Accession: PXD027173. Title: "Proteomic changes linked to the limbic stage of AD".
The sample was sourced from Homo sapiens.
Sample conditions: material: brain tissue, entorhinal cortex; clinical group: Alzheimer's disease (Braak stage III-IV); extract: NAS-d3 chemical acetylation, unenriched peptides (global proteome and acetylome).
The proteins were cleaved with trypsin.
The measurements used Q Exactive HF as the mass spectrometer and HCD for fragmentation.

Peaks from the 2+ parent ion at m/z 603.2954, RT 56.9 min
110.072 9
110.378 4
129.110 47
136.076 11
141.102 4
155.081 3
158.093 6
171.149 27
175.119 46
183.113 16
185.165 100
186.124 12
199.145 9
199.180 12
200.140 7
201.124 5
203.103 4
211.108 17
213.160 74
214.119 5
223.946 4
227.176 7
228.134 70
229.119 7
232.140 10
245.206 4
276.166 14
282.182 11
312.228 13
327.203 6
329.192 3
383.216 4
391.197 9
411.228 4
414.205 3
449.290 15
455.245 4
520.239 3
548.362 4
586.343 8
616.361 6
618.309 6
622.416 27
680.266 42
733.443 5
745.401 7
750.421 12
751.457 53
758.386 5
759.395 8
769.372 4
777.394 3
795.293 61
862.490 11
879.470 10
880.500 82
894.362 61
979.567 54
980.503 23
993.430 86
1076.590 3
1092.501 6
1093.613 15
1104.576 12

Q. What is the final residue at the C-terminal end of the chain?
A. R, that is, arginine.

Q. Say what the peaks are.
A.
158.093  y1-NH3+
171.149  internal-VV-CO
175.119  y1+
185.165  a2+
199.145  internal-VV
213.160  b2+
312.228  b3+
391.197  y3+
520.239  y4+
680.266  y5+
795.293  y6+
894.362  y7+
993.430  y8+
1092.501  y9+

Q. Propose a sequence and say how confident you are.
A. LVVVDC(cam)ESER (prob. 0.99)

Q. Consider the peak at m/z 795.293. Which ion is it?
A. The peak at m/z 795.293 is y6+: the last 6 residues (DCESER), charge 1+.

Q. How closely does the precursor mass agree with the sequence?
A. The error is +0.4 ppm relative to the theoretical m/z of 603.2952.

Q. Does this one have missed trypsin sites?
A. Zero.